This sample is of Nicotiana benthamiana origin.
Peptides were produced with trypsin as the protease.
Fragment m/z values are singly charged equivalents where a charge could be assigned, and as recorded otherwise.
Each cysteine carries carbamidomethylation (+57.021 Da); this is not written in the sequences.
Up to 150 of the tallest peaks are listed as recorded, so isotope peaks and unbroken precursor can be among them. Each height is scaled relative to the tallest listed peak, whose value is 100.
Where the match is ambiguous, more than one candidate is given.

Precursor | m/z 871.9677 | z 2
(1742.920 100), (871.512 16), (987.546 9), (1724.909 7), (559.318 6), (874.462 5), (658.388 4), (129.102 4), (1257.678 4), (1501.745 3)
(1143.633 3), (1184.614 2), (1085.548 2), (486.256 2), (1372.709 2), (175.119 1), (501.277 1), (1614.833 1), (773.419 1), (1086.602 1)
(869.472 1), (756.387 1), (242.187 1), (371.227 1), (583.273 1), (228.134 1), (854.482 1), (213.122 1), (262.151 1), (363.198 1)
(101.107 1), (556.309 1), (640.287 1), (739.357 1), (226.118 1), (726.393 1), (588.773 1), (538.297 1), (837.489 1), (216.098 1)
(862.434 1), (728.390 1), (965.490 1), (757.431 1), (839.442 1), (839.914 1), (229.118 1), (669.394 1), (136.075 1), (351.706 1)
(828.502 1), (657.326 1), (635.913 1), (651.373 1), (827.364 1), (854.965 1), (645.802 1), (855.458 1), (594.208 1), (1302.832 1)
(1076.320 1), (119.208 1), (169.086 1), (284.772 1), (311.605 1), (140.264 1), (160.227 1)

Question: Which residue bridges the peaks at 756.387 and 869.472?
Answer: Gap of 113.085 observed, consistent with residue mass 113.084 for leucine or isoleucine (L/I).

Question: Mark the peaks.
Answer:
  175.119 y1
  262.151 y2
  363.198 y3
  559.318 y5
  658.388 y6
  773.419 y7
  874.462 y8
  987.546 y9
  1143.633 y11
  1257.678 y12
  1372.709 y13
  1501.745 y14
  1614.833 y15
  242.187 b2
  371.227 b3
  486.256 b4
  657.326 b6
  756.387 b7
  869.472 b8
  1085.548 b10
  1184.614 b11
  583.273 b5-NH3
  640.287 b6-NH3
  739.357 b7-NH3
  101.107 a1
  728.390 a7
  1742.920 precursor

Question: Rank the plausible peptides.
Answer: KLEDNGVITDVPVTSR (confidence 0.99)

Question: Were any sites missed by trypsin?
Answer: Uncut after K1; total 1.

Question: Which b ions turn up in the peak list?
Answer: b2, b3, b4, b6, b7, b8, b10 and b11.

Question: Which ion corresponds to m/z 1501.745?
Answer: mz=1501.745; ion=y14; description=the last 14 residues (EDNGVITDVPVTSR), charge 1+

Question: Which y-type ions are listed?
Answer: y1, y2, y3, y5, y6, y7, y8, y9, y11, y12, y13, y14 and y15.